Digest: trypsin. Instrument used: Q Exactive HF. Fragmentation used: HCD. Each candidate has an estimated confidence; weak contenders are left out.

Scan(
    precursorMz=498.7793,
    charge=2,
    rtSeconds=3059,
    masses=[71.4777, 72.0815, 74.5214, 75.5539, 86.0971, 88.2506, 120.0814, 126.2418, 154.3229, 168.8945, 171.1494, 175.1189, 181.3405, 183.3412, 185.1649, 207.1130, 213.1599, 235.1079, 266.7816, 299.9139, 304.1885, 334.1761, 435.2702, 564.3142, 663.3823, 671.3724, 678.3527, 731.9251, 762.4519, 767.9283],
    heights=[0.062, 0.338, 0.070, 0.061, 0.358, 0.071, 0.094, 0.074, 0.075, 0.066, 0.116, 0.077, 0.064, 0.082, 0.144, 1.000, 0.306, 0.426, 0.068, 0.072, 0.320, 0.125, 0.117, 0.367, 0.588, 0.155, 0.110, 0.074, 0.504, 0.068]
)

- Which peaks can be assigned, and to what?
  175.12 (y1 +R) | 435.27 (y3 +FI) | 564.31 (y4 +E) | 663.38 (y5 +V) | 762.45 (y6 +V) | 235.11 (b2 +SF) | 334.18 (b3 +V) | 207.11 (a2) | 72.08 (V immonium) | 86.10 (L/I immonium) | 120.08 (F immonium)

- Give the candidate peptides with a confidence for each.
  1. SFVVEFIR: 0.99

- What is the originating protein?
  Ribonuclease J (rnj, P54123), residues 135 to 142.

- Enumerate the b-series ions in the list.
  b2 and b3.

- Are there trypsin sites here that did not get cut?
  The peptide contains none.